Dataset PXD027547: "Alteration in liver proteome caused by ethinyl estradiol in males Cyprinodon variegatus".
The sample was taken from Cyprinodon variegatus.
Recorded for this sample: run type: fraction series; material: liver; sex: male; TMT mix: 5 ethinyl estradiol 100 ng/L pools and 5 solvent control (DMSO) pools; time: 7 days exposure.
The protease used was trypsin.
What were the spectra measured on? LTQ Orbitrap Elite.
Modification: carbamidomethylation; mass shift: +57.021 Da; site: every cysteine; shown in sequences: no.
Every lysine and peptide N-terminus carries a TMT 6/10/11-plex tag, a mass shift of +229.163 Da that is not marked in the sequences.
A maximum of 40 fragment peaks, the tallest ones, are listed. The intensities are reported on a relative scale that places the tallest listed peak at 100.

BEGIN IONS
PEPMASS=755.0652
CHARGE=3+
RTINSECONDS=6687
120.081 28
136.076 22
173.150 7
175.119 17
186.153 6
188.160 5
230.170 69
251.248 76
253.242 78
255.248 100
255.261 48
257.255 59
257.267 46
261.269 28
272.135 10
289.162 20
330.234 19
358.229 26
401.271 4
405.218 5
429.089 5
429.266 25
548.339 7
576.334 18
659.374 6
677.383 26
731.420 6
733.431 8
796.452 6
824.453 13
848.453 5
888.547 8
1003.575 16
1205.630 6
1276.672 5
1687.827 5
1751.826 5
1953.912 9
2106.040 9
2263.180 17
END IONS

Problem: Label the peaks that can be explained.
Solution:
imm F: 120.081
imm Y: 136.076
y1: 175.119
intact tag: 230.170
y2-NH3: 272.135
y2: 289.162
a1: 330.234
b1: 358.229
a2: 401.271
b2: 429.266
a3: 548.339
b3: 576.334
b4-H2O: 659.374
b4: 677.383
a5: 796.452
b5: 824.453
y5: 888.547
y6: 1003.575
y8: 1205.630
y9: 1276.672
parent: 2263.180

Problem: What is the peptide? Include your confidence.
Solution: QAFTFYASDDKLENR
Certainty: secure
Other possibilities: -

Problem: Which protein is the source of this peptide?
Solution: Betaine--homocysteine S-methyltransferase 1-like (A0A3Q2CUE2), residues 72 to 86; number of other genes with the same peptide: 2.

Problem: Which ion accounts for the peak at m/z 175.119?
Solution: mz=175.119; ion=y1; description=the last residue (R), charge 1+